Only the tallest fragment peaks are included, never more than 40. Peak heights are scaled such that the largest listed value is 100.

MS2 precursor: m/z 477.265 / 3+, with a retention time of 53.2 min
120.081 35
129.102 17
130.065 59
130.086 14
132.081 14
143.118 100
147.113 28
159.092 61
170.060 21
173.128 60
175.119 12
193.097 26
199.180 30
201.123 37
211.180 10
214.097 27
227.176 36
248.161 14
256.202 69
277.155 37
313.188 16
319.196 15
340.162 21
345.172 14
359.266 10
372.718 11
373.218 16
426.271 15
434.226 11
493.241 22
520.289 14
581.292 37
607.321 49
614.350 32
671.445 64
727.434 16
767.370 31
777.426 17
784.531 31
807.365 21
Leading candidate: SLPAGNIGISFTPR
Confidence: 90%
Next best: none close
Backbone bonds with an ion: 6 of 13; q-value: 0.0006; From protein: Filamin (PSYICH_LOCUS4462, A0A9P0GBA2); Location: 273-286; Residues the ladder does not order: S1-L2, P3-I7, G8-I9, T12-P13
Peak identities: 120.081 -> imm. F, 173.128 -> a2, 175.119 -> y1, 201.123 -> b2, 340.162 -> PAGN internal, 373.218 -> y3, 520.289 -> y4, 607.321 -> y5, 777.426 -> y7
Apparently also in the isolation window: WWFDATK (2+, m/z 477.23): 147.113 -> y1, 248.161 -> y2, 319.196 -> y3, 434.226 -> y4, 581.292 -> y5, 767.370 -> y6

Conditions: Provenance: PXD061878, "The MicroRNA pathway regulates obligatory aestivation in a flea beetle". Taxon: Psylliodes chrysocephalus. Protease for the digest: trypsin. Tandem mass spectra were obtained on Q Exactive by means of HCD fragmentation.